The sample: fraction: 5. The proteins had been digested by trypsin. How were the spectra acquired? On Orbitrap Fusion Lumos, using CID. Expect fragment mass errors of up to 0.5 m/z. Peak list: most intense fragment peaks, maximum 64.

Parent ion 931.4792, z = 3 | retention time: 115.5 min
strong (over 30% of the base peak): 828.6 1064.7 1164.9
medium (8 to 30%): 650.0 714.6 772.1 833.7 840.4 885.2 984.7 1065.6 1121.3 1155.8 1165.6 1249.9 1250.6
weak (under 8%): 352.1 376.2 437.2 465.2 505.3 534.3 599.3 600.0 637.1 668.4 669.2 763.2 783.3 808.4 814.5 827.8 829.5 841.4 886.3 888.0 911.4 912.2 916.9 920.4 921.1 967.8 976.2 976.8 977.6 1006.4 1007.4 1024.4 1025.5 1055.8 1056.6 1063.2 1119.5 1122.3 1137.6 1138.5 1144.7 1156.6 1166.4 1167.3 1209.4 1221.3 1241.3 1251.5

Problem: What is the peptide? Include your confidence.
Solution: MYGISLC(cam)QAILDETK(tmt)GDYEK(tmt), probability 0.99

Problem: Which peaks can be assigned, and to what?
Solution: 352.1 (b3) | 376.2 (y1) | 465.2 (b4) | 505.3 (y2) | 534.3 (b5-H2O) | 650.0 (y7(2+)) | 668.4 (y3) | 669.2 (y3 iso1) | 714.6 (y8(2+)) | 772.1 (y9(2+)) | 783.3 (y4) | 828.6 (y10(2+)) | 833.7 (y18(3+)) | 840.4 (y5) | 841.4 (y5 iso1) | 885.2 (y11(2+)) | 984.7 (y13(2+)) | 1006.4 (b9-H2O) | 1007.4 (b9-H2O iso1) | 1024.4 (b9) | 1063.2 (b17(2+)) | 1064.7 (y14(2+)) | 1119.5 (b10-H2O) | 1121.3 (y15(2+)) | 1137.6 (b10) | 1144.7 (b18(2+)) | 1155.8 (y16-H2O(2+)) | 1164.9 (y16(2+)) | 1221.3 (y17(2+)) | 1249.9 (y18(2+)) | 1250.6 (b11) | 1251.5 (b11 iso1)

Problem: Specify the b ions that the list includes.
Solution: b3, b4, b9, b10, b11, b17 and b18.